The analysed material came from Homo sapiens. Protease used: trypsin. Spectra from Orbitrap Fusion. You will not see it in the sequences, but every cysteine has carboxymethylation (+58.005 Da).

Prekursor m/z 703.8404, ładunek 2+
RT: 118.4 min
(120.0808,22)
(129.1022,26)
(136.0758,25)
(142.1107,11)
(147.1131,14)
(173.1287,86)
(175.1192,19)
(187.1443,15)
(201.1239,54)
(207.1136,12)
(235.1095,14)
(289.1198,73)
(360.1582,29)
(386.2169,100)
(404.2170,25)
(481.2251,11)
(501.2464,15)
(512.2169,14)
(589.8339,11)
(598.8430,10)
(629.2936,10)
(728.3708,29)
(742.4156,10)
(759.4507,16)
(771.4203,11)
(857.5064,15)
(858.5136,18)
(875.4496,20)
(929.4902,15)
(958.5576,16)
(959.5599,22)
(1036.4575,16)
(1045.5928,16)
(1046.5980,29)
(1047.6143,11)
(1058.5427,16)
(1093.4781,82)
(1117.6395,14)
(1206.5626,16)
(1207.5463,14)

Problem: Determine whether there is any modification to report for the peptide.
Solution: No, none.

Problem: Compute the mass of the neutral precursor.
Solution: Subtract 1.00728 from the m/z and multiply the result by 2: 1405.666 Da.

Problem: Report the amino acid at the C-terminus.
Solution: Residue: arginine (R).

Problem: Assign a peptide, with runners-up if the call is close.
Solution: SLIGCFNLDPNR 0.99

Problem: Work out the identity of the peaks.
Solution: 175.1192 = y1, 386.2169 = y3, 501.2464 = y4, 728.3708 = y6, 875.4496 = y7, 1036.4575 = y8, 1093.4781 = y9, 1206.5626 = y10, 201.1239 = b2, 173.1287 = a2, 120.0808 = imm(F)